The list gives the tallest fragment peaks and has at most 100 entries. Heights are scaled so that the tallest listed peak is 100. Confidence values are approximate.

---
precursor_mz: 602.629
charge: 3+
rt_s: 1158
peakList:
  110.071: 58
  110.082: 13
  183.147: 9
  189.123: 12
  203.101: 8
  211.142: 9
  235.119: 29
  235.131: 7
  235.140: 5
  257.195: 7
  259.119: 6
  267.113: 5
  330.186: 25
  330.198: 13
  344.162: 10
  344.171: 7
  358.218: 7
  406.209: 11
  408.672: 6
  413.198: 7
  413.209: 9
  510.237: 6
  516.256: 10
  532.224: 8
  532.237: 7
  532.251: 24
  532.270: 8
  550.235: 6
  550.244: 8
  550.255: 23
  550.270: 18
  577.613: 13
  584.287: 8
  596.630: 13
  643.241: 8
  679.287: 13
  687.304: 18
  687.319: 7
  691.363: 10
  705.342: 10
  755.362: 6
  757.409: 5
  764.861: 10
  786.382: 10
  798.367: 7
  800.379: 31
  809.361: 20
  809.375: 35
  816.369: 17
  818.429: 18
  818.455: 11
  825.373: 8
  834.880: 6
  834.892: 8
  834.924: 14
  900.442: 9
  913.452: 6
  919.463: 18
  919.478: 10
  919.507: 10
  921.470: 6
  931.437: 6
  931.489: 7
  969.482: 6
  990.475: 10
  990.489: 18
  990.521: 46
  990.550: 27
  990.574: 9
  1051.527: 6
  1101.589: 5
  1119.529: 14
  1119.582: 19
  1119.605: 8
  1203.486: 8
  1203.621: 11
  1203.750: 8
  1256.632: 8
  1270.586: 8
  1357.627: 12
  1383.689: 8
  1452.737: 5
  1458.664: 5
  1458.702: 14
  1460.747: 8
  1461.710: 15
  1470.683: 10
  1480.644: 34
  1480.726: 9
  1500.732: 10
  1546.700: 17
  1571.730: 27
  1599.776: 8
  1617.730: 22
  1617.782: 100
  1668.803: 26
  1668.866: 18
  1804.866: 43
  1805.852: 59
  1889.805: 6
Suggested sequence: HPISDHEATLRCWALG (tentative); HPLSDHEATLRCWALG (tentative)
Explained peaks, assuming the first: y2 189.12, y6 705.34, y7 818.43, y8 919.48, y9 990.52, y10 1119.58, y11 1256.63, y13 1458.66, y14++ 786.38, y15 1668.80, y15++ 834.92, b2 235.12, b5 550.26, b6 687.32, b6++ 344.16, b7 816.37, b13 1546.70, b14 1617.78, b14++ 809.38, b3-H2O 330.20, b5-H2O 532.25, b7-H2O 798.37, b13-H2O++ 764.86, b14-H2O 1599.78, b14-H2O++ 800.38, parent-H2O+++ 596.63, int. PI-CO 183.15, int. PI 211.14, int. PISD 413.20, immonium H 110.07

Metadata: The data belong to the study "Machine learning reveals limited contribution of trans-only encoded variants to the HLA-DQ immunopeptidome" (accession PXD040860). Sampled organism(s): Homo sapiens. Conditions of this sample: run type: fraction series; strain: IHW09052; material: HLA-homozygous B lymphoblastoid cells; medium: RPMI with 15% fetal bovine serum and sodium pyruvate; extract: HLA-DQ-bound peptides (SPVL3 antibody affinity eluate); fraction: RP-HPLC fraction 22. Digestion enzyme: none used. Note that the instrument was TripleTOF 5600.